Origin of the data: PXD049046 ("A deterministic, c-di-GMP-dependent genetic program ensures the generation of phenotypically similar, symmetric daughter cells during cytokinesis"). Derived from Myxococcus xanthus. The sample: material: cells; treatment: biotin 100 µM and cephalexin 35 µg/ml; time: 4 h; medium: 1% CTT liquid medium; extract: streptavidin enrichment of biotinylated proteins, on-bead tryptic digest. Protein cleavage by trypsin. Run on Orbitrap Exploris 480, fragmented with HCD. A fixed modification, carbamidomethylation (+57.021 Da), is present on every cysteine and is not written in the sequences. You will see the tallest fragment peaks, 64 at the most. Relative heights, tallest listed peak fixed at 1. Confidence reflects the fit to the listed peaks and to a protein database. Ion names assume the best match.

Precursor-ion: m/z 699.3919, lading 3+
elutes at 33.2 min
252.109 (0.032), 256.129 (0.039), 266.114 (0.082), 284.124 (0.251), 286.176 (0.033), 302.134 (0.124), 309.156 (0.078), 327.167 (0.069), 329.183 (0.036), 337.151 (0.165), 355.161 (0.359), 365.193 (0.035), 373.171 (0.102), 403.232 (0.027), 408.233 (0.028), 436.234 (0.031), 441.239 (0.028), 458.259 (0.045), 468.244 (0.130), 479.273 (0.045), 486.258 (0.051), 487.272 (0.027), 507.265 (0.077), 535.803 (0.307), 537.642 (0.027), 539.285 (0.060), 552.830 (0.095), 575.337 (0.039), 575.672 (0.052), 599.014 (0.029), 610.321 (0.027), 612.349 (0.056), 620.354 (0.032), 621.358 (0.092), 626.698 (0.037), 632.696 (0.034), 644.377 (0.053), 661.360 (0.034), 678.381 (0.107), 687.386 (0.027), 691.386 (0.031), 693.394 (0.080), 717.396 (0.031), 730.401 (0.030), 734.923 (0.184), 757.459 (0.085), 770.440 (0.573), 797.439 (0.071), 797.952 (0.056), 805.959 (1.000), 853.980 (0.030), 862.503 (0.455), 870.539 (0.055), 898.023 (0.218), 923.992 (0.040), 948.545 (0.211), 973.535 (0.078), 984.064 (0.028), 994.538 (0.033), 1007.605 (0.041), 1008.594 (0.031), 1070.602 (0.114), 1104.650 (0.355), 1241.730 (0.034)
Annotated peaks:
* 403.232 = y(3)
* 644.377 = y(5)
* 757.459 = y(6)
* 870.539 = y(7)
* 1007.605 = y(8)
* 1104.650 = y(9)
* 552.830 = y(9)²⁺
* 1241.730 = y(10)
* 621.358 = y(10)²⁺
* 678.381 = y(11)²⁺
* 734.923 = y(12)²⁺
* 770.440 = y(13)²⁺
* 805.959 = y(14)²⁺
* 862.503 = y(15)²⁺
* 898.023 = y(16)²⁺
* 599.014 = y(16)³⁺
* 948.545 = y(17)²⁺
* 632.696 = y(17)³⁺
* 984.064 = y(18)²⁺
* 302.134 = b(3)
* 373.171 = b(4)
* 486.258 = b(5)
* 612.349 = y(10)-H2O²⁺
* 797.439 = y(14)-NH3²⁺
* 853.980 = y(15)-NH3²⁺
* 284.124 = b(3)-H2O
* 355.161 = b(4)-H2O
* 468.244 = b(5)-H2O
* 539.285 = b(6)-H2O
* 610.321 = b(7)-H2O
* 661.360 = b(13)-H2O²⁺
* 458.259 = a(5)
* 693.394 = precursor-H2O³⁺
* 252.109 = int NH
* 286.176 = int TAL
* 365.193 = int LNH
* 436.234 = int ALNH
Matches:
1) EATALAALNHPHIIQIIDR | 99%
Modified residues: none
Chemical formula: C93H154N28O27
Calculated mass: 2095.1538 Da
Intensity explained: 76%
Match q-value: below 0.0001